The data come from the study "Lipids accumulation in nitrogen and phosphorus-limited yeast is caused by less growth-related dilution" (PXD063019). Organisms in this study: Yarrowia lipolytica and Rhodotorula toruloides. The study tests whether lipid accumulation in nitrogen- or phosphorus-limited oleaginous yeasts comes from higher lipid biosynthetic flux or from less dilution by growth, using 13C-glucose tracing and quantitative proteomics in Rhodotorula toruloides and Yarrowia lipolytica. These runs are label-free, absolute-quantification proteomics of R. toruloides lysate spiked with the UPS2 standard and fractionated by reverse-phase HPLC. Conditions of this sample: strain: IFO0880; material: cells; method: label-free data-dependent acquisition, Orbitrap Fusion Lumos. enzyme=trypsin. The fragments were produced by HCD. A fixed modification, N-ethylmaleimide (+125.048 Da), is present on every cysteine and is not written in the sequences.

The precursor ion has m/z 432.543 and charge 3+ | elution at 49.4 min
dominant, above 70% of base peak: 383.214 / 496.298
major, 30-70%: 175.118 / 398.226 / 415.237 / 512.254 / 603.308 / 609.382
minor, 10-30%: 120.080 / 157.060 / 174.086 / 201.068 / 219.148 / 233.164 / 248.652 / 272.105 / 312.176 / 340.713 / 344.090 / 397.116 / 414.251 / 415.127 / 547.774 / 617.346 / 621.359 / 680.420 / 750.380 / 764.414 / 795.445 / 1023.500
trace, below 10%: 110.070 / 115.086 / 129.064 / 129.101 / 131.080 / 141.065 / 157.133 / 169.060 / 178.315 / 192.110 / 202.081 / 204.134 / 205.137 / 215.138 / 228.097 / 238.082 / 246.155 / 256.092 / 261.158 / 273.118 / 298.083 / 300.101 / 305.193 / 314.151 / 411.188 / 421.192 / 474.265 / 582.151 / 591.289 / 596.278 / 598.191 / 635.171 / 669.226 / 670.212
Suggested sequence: NSACDALLAHR
Est. probability: 99%
PTMs: only the fixed ones | Theoretical neutral mass: 1294.6088 Da | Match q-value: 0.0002 | Neutral mass: 1294.607 Da | Order not fixed by the main ion series: none
Ion assignments:
- y1, 175.118
- y2, 312.176
- y3, 383.214
- y3^2, 192.110
- y4, 496.298
- y4^2, 248.652
- y5, 609.382
- y5^2, 305.193
- y6, 680.420
- y6^2, 340.713
- y7, 795.445
- y7^2, 398.226
- y8, 1023.500
- y8^2, 512.254
- y9^2, 547.774
- y10^2, 591.289
- b2, 202.081
- b3, 273.118
- b3-NH3, 256.092
- b5-H2O, 598.191
- b6-H2O, 669.226
- b6-NH3, 670.212
- a2, 174.086
- int(AC-CO), 272.105
- int(AC), 300.101
- int(CD), 344.090
- int(ACD), 415.127
- imm H, 110.070